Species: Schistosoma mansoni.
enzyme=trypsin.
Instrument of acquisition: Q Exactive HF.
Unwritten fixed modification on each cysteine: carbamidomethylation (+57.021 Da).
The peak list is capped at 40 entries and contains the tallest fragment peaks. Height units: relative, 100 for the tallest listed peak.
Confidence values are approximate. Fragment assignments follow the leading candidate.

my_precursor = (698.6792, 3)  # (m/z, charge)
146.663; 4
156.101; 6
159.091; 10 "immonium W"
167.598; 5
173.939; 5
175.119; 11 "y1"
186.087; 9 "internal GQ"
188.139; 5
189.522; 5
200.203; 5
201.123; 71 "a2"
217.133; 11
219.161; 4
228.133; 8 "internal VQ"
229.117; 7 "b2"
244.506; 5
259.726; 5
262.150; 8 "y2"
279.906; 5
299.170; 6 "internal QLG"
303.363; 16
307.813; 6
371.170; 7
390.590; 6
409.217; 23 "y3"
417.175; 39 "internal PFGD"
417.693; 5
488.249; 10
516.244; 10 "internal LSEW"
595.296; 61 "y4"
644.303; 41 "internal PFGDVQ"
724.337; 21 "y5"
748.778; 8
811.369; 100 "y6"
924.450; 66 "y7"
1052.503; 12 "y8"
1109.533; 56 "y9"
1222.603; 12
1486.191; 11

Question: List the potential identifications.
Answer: DIPFGDVQLGQLSEWFSR
Confidence: 0.99

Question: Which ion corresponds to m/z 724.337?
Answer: The peak at m/z 724.337 is the ion y5, which here means the last 5 residues (EWFSR), charge 1+.

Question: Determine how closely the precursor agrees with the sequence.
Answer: The m/z should be 698.6812 in theory, so the error is -2.9 ppm.

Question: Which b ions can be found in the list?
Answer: b2.